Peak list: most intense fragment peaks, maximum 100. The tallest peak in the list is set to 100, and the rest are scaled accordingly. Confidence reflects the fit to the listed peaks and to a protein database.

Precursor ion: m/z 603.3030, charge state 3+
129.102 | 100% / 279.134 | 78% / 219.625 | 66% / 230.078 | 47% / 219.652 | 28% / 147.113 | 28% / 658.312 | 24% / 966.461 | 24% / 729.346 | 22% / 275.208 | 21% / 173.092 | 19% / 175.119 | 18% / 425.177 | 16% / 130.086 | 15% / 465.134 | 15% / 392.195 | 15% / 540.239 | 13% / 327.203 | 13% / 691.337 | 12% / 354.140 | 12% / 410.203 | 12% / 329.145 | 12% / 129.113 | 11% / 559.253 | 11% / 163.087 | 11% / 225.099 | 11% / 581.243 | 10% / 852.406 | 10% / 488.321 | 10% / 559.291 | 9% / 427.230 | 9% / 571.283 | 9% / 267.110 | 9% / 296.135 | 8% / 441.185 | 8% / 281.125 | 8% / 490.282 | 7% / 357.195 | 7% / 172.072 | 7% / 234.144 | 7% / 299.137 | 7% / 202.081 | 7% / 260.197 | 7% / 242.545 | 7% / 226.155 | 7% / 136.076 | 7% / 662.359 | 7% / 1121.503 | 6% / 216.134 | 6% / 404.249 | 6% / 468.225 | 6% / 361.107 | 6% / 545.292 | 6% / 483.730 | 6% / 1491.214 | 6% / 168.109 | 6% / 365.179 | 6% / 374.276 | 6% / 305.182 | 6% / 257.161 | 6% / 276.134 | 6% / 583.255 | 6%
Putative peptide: KPSNPPSSGNLASHEASK
Assignment confidence: very strong, 99%
Also possible: none
Modified residues: none
Error: +0.6 ppm
Explained intensity: 42%
Bonds covered: 10 of 17
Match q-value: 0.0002
Organism: Saccharomyces cerevisiae
Measured neutral mass: 1806.887 Da
Explained peaks: 129.10 [y1-H2O+] | 147.11 [y1+] | 658.31 [y6+] | 966.46 [b10+] | 729.35 [y7+] | 425.18 [int. ASHE] | 130.09 [y1-NH3+] | 540.24 [int. PPSSGN] | 691.34 [y14++] | 354.14 [int. SHE] | 410.20 [b4-NH3+] | 329.15 [int. PSSG] | 852.41 [b9+] | 427.23 [b4+] | 571.28 [y5+] | 296.14 [int. ASH] | 281.13 [int. PSN-H2O] | 234.14 [y2+] | 299.14 [int. PSN] | 226.16 [b2+] | 216.13 [y2-H2O+] | 483.73 [b10++] | 365.18 [y7++] | 305.18 [y3+]

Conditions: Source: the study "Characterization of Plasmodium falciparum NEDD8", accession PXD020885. The material is from Saccharomyces cerevisiae. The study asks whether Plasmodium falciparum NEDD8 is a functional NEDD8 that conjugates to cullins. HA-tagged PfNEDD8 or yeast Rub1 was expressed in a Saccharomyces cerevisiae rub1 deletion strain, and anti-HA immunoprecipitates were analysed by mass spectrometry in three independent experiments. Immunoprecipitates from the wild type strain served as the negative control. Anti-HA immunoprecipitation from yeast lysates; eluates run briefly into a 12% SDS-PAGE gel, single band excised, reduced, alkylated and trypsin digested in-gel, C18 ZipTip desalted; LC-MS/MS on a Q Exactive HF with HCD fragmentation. Recorded for this sample: strain: BY4741; material: anti-HA immunoprecipitate of cell lysate; genotype: rub1 deletion expressing HA-tagged P. falciparum NEDD8; treatment: anti-HA immunoprecipitation; medium: YPD; extract: in-gel tryptic digest. The protease here was trypsin. Fragmentation by HCD; spectra measured on Q Exactive HF.